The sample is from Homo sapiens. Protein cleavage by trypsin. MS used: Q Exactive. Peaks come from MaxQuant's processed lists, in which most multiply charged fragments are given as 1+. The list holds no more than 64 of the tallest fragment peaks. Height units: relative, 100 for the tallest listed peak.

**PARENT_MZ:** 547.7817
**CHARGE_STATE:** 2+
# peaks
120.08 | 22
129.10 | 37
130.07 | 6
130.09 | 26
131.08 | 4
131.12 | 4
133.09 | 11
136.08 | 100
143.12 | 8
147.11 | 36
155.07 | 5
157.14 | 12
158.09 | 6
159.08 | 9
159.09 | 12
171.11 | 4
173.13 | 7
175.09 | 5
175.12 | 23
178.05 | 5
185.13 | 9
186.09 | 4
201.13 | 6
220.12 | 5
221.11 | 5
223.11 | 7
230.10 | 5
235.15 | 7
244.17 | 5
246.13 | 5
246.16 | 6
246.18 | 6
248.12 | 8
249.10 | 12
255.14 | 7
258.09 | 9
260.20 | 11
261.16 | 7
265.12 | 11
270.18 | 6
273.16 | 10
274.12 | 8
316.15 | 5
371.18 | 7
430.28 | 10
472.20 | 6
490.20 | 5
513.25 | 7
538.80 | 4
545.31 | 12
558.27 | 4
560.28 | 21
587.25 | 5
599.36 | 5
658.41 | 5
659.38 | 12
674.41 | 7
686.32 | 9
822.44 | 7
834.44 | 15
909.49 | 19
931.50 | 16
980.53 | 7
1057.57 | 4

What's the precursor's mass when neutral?
1093.549 Da, the result of (m/z minus 1.00728) times 2.

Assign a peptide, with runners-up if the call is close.
YPC[Carbamidomethyl]LSEVVK
Estimated probability: 99%
Other candidates: nothing close

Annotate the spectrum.
y1-H2O 129.10, y1-NH3 130.09, immonium Y 136.08, y1 147.11, y2 246.18, internal SEV 316.15, internal PC[Carbamidomethyl]L 371.18, internal C[Carbamidomethyl]LSE 490.20, internal PC[Carbamidomethyl]LSE 587.25, y6 674.41, internal PC[Carbamidomethyl]LSEV 686.32, y7 834.44, y8 931.50